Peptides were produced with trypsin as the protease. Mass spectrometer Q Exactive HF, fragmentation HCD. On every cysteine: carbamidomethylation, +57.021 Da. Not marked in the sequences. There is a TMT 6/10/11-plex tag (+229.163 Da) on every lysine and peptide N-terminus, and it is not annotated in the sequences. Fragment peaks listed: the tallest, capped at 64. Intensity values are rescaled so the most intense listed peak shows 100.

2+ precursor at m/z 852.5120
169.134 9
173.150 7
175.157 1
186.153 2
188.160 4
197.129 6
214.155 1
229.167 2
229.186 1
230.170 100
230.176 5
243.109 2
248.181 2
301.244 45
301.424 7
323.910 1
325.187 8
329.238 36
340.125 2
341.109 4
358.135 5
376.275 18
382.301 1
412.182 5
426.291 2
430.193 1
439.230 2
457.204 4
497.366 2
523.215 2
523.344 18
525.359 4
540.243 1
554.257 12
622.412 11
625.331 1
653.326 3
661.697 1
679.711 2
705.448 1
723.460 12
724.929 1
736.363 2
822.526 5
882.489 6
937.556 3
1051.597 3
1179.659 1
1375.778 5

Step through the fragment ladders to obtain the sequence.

Since the precursor at m/z 852.5120 has charge 2+, its neutral mass is 1703.009 Da.

The y series is read from the C-terminus and starts from water plus a proton (19.018):
y1 376.275: +357.257 = K(+229.16)
y2 523.344: +147.069 = F
y3 622.412: +99.068 = V
y4 723.460: +101.048 = T
y5 822.526: +99.066 = V
y6 937.556: +115.030 = D
y7 1051.597: +114.041 = N
y8 1179.659: +128.062 = Q
y10 1375.778: +196.119 = a gap (could be P + V, in either order)
From the end of the y ladder to the whole peptide (MH+): 328.24 = V with the terminal +229.16

From a start of one proton (1.007), the b ions read from the N-terminal end:
b1 329.238: +328.231 = V with the terminal +229.16
b2 426.291: +97.053 = P
b3 525.359: +99.068 = V
b 882.489: +357.130 = a gap, left open

Peptide: VPVQNDVTVFK | calculated mass: 1703.002 Da.

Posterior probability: 99%
Ion assignments: 376.275 -> y1, 523.344 -> y2, 622.412 -> y3, 723.460 -> y4, 822.526 -> y5, 937.556 -> y6, 1051.597 -> y7, 1179.659 -> y8, 1375.778 -> y10, 329.238 -> b1, 426.291 -> b2, 525.359 -> b3, 882.489 -> b6, 705.448 -> y4-H2O, 301.244 -> a1, 497.366 -> a3, 169.134 -> internal PV-CO, 197.129 -> internal PV, 243.109 -> internal QN, 325.187 -> internal PVQ, 358.135 -> internal QND, 430.193 -> internal NDVT, 439.230 -> internal PVQN, 457.204 -> internal VQND, 554.257 -> internal PVQND, 653.326 -> internal PVQNDV, 230.170 -> cleaved tag